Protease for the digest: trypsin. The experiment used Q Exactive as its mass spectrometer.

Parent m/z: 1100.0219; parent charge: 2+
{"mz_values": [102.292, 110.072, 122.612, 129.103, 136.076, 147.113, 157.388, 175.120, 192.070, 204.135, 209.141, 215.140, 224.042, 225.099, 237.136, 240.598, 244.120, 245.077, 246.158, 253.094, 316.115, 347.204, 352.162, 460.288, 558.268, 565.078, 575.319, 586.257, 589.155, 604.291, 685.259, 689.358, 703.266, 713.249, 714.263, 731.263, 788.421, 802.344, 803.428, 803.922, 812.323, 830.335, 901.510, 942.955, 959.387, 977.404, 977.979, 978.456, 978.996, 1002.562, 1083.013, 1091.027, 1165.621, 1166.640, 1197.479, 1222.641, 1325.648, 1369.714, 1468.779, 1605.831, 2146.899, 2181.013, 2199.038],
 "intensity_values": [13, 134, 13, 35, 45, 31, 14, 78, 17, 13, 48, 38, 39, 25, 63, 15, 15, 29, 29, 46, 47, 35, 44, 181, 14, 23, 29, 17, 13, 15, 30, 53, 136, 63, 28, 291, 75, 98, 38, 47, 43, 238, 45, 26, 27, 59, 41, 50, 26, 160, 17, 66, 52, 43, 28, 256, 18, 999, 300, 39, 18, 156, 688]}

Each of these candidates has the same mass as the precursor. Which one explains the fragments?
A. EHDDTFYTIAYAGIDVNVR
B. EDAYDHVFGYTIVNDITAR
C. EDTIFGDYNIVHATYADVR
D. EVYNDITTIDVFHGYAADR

Option B: EDAYDHVFGYTIVNDITAR.

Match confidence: near certain
Peak assignments: {"y12": 1369.714, "parent": 2199.038, "y13": 1468.779, "b6": 731.263, "y11": 1222.641, "b7": 830.335, "y4": 460.288, "y9": 1002.562, "a6": 703.266, "imm(H)": 110.072, "y1": 175.120, "y7": 788.421, "parent-H2O++": 1091.027, "int. HV": 237.136, "b6-H2O": 713.249, "b8": 977.404, "y6": 689.358, "y10": 1165.621, "int. HV-CO": 209.141, "y14++ 13C": 803.922, "b3": 316.115, "int. DH": 253.094, "imm(Y)": 136.076, "y8": 901.510, "int. DHV": 352.162, "b7-H2O": 812.323, "y17++": 977.979, "y14": 1605.831, "y14++": 803.428, "int. TI": 215.140, "y3": 347.204, "y2": 246.158, "b2": 245.077, "y5": 575.319, "b10": 1197.479, "b8-H2O": 959.387, "int. DH-CO": 225.099}